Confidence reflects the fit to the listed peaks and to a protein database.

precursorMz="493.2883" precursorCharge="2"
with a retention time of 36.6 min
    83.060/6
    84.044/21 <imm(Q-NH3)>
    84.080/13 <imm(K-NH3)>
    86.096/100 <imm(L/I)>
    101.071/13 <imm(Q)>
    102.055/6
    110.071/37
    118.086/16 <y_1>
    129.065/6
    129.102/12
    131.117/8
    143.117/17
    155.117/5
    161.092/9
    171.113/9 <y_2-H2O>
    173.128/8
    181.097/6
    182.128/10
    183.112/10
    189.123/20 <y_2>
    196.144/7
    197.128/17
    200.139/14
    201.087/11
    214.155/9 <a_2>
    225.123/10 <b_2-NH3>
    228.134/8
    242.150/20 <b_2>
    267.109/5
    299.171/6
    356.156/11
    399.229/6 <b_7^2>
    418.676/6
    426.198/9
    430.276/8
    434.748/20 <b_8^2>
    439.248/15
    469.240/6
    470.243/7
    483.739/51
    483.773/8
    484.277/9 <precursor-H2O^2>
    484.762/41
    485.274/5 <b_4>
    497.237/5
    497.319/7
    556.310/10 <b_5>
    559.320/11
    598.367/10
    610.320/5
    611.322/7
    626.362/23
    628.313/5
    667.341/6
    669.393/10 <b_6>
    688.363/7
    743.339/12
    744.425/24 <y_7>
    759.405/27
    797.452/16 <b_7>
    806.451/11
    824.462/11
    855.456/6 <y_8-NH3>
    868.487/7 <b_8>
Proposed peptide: IQDKAIQAV
Estimated probability: 99%
Alternatives: none in contention
Modified residues: none
Error: +1.7 ppm
Cleavages seen: 6 of 8
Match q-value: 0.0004
Protein match: Peroxisomal acyl-coenzyme A oxidase 1 (ACOX1, Q15067)
Precursor neutral mass: 984.562 Da
Another precursor seems to contribute: QVAEEAARL (2+), giving b_2 = 228.134; b_3 = 299.171; y_4 = 430.276; y_5 = 559.320; y_6 = 688.363

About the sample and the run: Species of origin: Homo sapiens. Conditions of this sample: run type: fraction series; strain: SK-N-MC expressing HLA-A*02:01; material: cells; health: Ewing sarcoma; treatment: interferon gamma; dose: 100 IU/mL; time: 24 h; extract: HLA class I peptides (bb7.2 immunoprecipitation); fraction: 3. The analysis was done without digesting the sample with a protease. Data were collected with HCD fragmentation on Orbitrap Fusion.